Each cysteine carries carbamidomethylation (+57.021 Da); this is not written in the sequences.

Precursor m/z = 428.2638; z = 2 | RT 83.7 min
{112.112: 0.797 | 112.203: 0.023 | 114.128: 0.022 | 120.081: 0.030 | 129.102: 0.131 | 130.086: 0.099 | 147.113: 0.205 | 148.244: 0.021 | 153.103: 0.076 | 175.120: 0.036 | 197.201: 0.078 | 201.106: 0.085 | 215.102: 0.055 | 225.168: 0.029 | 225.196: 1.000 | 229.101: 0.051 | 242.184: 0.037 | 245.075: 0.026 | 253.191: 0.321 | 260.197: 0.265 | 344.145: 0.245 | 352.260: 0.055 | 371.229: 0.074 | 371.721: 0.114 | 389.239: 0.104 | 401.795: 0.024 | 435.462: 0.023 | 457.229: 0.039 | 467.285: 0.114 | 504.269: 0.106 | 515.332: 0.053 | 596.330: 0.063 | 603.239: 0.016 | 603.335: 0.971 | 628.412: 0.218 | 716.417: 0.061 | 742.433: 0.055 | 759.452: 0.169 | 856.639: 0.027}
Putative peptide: [+26.0157]-IIVDELK
Chance of being right: 80%
Measured neutral mass: 854.513 Da
Peak assignments: {"a1": 112.112, "y1-H2O": 129.102, "y1-NH3": 130.086, "y1": 147.113, "internal-VD": 215.102, "a2": 225.196, "y2-H2O": 242.184, "internal-DE": 245.075, "b2": 253.191, "y2": 260.197, "internal-VDE": 344.145, "b3": 352.260, "y3-H2O": 371.229, "y3": 389.239, "internal-IVDE": 457.229, "b4": 467.285, "y4": 504.269, "b5": 596.330, "y5": 603.335, "y6": 716.417}

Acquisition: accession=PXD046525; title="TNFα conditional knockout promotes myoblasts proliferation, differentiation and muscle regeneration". The analysed material came from Mus musculus. Nuclear/cytoplasmic protein kit extraction, sonication, acetone precipitation, trypsin digestion, DTT/IAA; nanoLC (EASY-nLC 1200, 25 cm C18, 90 min gradient) on Orbitrap Exploris 480 with FAIMS (-45/-65 V), DDA top-25 HCD. Recorded for this sample: material: primary myoblasts; genotype: floxed control (Tnf flox); time: 2 days differentiation; extract: nuclear protein fraction. The enzyme used for digestion was trypsin. Tandem mass spectra were obtained on Orbitrap Exploris 480 by means of HCD fragmentation.